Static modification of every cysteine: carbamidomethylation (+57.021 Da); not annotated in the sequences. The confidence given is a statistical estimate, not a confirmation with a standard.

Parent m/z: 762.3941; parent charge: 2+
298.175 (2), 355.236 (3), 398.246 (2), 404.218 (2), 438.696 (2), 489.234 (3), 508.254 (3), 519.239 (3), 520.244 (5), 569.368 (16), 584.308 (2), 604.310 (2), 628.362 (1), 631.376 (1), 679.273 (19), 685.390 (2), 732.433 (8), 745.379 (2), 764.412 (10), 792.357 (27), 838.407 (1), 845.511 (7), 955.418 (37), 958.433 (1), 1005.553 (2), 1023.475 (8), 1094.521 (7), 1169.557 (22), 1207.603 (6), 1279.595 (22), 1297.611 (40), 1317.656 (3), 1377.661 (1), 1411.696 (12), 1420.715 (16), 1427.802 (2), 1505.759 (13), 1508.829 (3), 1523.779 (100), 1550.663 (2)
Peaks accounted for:
mz,ion
404.218,y(3) +EQK
519.239,y(4) +D
679.273,y(5) +C
792.357,y(6) +L
955.418,y(7) +Y
1169.557,y(8) +K[hydroxyisobutyryl]
1297.611,y(9) +Q
355.236,b(3) +LLQ
569.368,b(4) +K[hydroxyisobutyryl]
732.433,b(5) +Y
845.511,b(6) +L
1005.553,b(7) +C
1377.661,b(10) +DEQ
1279.595,y(9)-H2O
1523.779,p
Candidate: LLQK[hydroxyisobutyryl]YLCDEQK
Probability correct: 90%
Molecular formula: C67H110N16O22S | Theoretical neutral mass: 1522.7701 Da | Precursor error: +2.3 ppm | Bond coverage: 8 of 10 | Protein: Eukaryotic translation initiation factor 4 gamma 1 (Eif4g1, Q6NZJ6) | Protein positions: 1510-1520 | Neutral mass: 1522.774 Da

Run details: The sample analysed here came from Mus musculus. The sample: material: kidney. Cleaved with trypsin. Mass spectrometer: timsTOF Pro. Where isotope peaks gave a fragment's charge, it was converted to its singly charged m/z.